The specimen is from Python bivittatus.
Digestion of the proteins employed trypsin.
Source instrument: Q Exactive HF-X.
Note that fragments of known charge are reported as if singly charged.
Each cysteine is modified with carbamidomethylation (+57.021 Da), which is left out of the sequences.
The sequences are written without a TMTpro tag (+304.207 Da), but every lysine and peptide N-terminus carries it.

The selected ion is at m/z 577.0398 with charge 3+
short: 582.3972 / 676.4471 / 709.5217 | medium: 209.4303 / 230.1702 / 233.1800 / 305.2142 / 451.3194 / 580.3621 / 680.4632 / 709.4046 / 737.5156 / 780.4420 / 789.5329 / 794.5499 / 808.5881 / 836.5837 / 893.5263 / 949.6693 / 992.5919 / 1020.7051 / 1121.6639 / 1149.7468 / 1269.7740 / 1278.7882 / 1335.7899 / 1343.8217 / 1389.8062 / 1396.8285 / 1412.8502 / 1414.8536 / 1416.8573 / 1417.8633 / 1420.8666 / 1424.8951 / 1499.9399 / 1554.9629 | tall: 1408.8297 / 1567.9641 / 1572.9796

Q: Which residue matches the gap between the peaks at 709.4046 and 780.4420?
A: gap=71.0374; residue=alanine (A); residue mass=71.0371

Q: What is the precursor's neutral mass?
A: By the relation M = (m/z − 1.00728) × 3, M is 1728.098 Da.

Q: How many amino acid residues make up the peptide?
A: Its length is 7 residues.

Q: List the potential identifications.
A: KVIAEEK (prob. 99%)

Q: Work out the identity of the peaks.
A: 305.2142 intact tag; 451.3194 y1; 580.3621 y2; 709.4046 y3; 709.5217 a1; 737.5156 b1; 780.4420 y4; 808.5881 a2; 836.5837 b2; 893.5263 y5; 949.6693 b3; 992.5919 y6; 1020.7051 b4; 1149.7468 b5; 1278.7882 b6